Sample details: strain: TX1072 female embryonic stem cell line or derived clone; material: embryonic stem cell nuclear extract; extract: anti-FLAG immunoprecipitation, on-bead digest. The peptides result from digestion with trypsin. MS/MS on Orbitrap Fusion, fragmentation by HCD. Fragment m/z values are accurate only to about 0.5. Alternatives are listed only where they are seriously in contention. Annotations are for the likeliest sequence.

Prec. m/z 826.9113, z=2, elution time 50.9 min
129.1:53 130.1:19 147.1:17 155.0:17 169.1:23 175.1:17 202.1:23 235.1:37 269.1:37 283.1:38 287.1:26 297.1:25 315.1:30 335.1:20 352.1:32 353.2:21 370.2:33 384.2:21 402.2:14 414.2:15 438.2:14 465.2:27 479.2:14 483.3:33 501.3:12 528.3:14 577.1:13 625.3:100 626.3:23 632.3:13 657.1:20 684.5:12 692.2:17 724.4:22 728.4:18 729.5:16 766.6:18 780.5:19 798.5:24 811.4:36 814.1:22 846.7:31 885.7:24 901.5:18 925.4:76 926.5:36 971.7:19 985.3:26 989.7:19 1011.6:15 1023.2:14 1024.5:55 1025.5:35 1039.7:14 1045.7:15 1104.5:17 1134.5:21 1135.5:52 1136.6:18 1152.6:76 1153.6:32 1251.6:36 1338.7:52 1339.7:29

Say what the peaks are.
[(235.1, "y2 +SE"), (625.3, "y5 +KFD"), (724.4, "y6 +V"), (811.4, "y7 +S"), (925.4, "y8 +N"), (1024.5, "y9 +V"), (1152.6, "y10 +Q"), (577.1, "y10(2+)"), (1251.6, "y11 +V"), (1338.7, "y12 +S"), (798.5, "y15(2+) +GSI"), (202.1, "b3 +GGS"), (315.1, "b4 +I"), (402.2, "b5 +S"), (501.3, "b6 +V"), (728.4, "b8 +QV"), (479.2, "y4-18"), (384.2, "b5-18"), (483.3, "b6-18"), (1011.6, "b11-17"), (287.1, "a4"), (901.5, "a10"), (926.5, "y8 M+1"), (1025.5, "y9 M+1"), (1153.6, "y10 M+1"), (1339.7, "y12 M+1")]

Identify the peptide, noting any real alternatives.
GGSISVQVNSVKFDSE (secure, 99%)